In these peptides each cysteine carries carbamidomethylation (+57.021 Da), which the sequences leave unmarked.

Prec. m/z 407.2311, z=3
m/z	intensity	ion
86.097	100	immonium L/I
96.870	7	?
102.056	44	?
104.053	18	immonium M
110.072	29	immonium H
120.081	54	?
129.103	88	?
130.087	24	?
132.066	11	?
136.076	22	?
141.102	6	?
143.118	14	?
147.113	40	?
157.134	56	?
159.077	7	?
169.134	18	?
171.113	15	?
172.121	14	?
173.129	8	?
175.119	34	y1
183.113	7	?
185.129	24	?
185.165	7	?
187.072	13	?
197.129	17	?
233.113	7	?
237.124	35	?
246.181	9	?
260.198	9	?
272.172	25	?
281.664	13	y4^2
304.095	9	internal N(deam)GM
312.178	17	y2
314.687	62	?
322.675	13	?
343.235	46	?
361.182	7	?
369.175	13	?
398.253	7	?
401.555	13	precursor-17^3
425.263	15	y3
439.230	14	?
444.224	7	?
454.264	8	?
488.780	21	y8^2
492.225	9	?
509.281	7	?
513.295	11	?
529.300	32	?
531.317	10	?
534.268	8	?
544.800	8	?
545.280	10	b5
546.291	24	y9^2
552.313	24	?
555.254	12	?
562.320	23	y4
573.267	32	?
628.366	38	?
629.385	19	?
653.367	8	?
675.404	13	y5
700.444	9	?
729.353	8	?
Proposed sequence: KN(deam)GMLLHIHR
ID confidence: 0.99
Mods: deamidation on N2
Chemical formula: C53H90N18O13S
Theoretical neutral mass: 1218.6655 Da
Precursor error: +4.8 ppm
Intensity explained: 25%
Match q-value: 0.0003
Measured neutral mass: 1218.671 Da
Order not shown by the fragments: G3-L5

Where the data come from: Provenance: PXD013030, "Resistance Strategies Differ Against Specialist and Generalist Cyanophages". Sample details: organism: Synechococcus; treatment: cyanophage infection. Enzyme: trypsin. Peptides were fragmented with HCD and the spectra were recorded on Q Exactive.